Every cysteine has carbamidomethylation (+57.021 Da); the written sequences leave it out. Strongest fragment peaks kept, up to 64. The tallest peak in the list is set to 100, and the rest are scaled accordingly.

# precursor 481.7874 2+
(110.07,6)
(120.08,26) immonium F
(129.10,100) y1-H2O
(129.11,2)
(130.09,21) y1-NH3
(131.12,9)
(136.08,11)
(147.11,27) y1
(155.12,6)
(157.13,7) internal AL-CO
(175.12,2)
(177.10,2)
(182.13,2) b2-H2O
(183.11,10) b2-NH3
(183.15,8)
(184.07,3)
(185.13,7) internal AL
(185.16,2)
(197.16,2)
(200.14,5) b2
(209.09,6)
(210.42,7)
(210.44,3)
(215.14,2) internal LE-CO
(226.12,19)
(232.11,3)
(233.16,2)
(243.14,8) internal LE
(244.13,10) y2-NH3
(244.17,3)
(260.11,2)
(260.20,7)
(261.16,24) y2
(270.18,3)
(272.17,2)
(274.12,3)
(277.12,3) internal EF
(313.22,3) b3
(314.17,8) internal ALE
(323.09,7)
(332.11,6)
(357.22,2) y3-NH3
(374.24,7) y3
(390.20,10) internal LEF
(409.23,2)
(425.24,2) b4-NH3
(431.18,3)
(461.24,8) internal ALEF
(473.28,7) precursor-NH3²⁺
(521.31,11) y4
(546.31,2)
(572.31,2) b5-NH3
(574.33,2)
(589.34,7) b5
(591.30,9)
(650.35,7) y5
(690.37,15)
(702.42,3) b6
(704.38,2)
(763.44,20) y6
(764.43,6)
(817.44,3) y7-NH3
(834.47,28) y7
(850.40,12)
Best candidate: KALEFLNK - very strong, 99%
Molecular formula: C45H75N11O12
Precursor error: +0.6 ppm
Explained intensity: 68%
Backbone bonds with an ion: 7 of 7
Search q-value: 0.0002
Protein match: Pyridoxamine 5'-phosphate oxidase family protein (CD630_02790, Q18D22)
Position in protein: 2-9

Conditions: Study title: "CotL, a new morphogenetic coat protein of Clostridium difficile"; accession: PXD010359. Sample origin: Clostridioides difficile 630. Spore protein pellets in 8 M urea/100 mM NH4HCO3, sonicated, reduced (TCEP), alkylated (iodoacetamide), digested with Lys-C then trypsin, C18 desalted; nLC-1000 coupled to Q Exactive HF, DDA. Sample details: strain: 630; material: spores; extract: total spore proteins, urea 8 M. The protein sample was treated with trypsin for digestion. The instrument was Q Exactive HF, and the fragmentation method was HCD.